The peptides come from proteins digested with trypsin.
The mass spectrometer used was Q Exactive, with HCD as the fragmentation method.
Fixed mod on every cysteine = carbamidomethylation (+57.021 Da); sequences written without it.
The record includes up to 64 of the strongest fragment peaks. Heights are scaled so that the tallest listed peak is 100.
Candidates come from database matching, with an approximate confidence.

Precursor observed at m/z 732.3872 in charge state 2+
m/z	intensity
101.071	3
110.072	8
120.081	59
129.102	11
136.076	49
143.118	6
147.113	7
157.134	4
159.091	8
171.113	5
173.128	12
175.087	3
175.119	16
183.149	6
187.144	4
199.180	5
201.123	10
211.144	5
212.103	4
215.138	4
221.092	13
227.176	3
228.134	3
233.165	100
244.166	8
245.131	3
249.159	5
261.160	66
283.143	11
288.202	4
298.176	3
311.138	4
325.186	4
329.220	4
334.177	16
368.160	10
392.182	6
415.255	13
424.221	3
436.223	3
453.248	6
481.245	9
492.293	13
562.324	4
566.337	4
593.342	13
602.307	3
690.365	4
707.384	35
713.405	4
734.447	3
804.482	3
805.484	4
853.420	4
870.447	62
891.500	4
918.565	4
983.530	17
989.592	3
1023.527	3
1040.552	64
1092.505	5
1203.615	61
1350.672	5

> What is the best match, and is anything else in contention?
1) LFYGLYNTGFIR (confidence 0.99)

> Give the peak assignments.
a2+: 233.17
b2+: 261.16
y9+: 1040.55
y7+: 870.45
y10+: 1203.62
imm F: 120.08
imm Y: 136.08
y6+: 707.38
y8+: 983.53
internal YGL: 334.18
y1+: 175.12
y5+: 593.34
y4+: 492.29
internal YG: 221.09
internal FY-CO: 283.14
internal FYG: 368.16
b4+: 481.25
a4+: 453.25
internal GL-CO: 143.12
y11+: 1350.67
internal GL: 171.11
internal FY: 311.14
b7-H2O+: 853.42
y2+: 288.20
y10++: 602.31
b3+: 424.22
y9-NH3+: 1023.53